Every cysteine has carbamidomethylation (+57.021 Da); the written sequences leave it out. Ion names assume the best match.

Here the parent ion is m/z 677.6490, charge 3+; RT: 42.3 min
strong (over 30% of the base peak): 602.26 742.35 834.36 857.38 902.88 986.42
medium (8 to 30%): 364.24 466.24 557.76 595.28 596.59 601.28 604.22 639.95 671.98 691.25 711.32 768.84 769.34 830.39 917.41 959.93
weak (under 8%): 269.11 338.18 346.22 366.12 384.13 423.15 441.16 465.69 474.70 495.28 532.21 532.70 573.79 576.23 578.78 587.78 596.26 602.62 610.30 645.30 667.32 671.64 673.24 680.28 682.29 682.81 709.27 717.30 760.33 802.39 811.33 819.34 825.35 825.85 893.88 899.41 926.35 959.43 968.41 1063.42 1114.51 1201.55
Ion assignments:
338.18  y2
466.24  y3
595.28  y4
742.35  y5
857.38  y6
986.42  y7
1114.51  y8
557.76  y8++
1201.55  y9
601.28  y9++
682.81  y10++
711.32  y11++
768.84  y12++
834.36  y13++
902.88  y14++
602.26  y14+++
959.43  y15++
639.95  y15+++
364.24  b3
495.28  b4
610.30  b5
667.32  b6
830.39  b7
917.41  b8
587.78  b10++
645.30  b11++
968.41  y7-H2O
760.33  y12-NH3++
825.35  y13-H2O++
825.85  y13-NH3++
893.88  y14-H2O++
346.22  b3-H2O
899.41  b8-H2O
578.78  b10-H2O++
802.39  a7
671.64  p-H2O+++
671.98  p-NH3+++
269.11  int HM
384.13  int HMD
423.15  int DGYS
441.16  int HMDG
769.34  y12++ iso1
959.93  y15++ iso1
What it could be:
#1 IIHMDGYSKEDFEQYR (confidence 99%)
PTMs: none; Theoretical neutral mass: 2029.9204 Da; Share of listed intensity explained: 85%; Backbone bonds with an ion: 14 of 15; Neutral mass: 2029.925 Da

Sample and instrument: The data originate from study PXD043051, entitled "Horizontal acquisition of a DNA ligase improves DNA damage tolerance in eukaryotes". In terms of species, the sample is from Adineta vaga. Sample conditions: material: whole animal soluble protein extract. Proteins were digested with trypsin. Instrument: timsTOF Pro.